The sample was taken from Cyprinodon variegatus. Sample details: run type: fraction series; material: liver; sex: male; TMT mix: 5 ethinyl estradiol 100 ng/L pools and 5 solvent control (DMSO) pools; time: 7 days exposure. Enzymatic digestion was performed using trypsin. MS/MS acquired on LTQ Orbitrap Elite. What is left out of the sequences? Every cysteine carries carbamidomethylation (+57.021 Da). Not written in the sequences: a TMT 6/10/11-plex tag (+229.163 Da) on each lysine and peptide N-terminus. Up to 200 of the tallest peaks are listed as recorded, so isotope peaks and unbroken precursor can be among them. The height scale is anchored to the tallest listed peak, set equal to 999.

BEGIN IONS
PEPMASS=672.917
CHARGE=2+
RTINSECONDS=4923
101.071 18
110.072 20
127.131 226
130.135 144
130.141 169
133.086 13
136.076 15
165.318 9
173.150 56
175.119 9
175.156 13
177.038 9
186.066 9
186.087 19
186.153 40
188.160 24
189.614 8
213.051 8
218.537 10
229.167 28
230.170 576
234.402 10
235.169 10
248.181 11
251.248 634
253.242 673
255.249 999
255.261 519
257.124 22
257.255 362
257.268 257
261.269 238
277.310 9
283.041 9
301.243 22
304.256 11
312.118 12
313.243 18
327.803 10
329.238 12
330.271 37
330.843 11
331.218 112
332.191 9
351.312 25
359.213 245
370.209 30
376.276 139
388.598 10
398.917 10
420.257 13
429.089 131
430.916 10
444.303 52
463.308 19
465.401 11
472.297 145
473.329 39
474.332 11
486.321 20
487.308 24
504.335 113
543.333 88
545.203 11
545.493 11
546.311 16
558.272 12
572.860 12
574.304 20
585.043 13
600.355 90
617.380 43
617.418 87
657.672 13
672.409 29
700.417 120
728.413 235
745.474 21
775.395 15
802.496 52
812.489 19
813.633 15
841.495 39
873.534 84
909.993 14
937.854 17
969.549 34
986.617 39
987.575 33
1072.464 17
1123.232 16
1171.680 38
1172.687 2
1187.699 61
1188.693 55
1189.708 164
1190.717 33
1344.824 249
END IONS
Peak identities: imm(Q) = 101.071, reporter = 127.131, reporter = 130.135, reporter = 130.141, tag ion = 230.170, int. AGQ = 257.124, a1 = 331.218, b1 = 359.213, int. QIQ = 370.209, y1 = 376.276, a2 = 444.303, b2 = 472.297, y2-18 = 486.321, y2-17 = 487.308, y2 = 504.335, b3 = 543.333, b4 = 600.355, y3 = 617.418, a5 = 700.417, b5 = 728.413, y4 = 745.474, y5 = 802.496, b6 = 841.495, y6 = 873.534, b7 = 969.549, y7 = 986.617, prec = 1344.824
Peptide: ELAGQIQK - high
Elemental formula: C54[13C]8H107N13[15N]2O17
Explained intensity: 38%
Cleavages seen: 7 of 7
Source protein: RNA helicase (A0A3Q2GDK4)
Protein positions: 112-119
Taxon: Cyprinodon variegatus
Residues the ladder does not order: none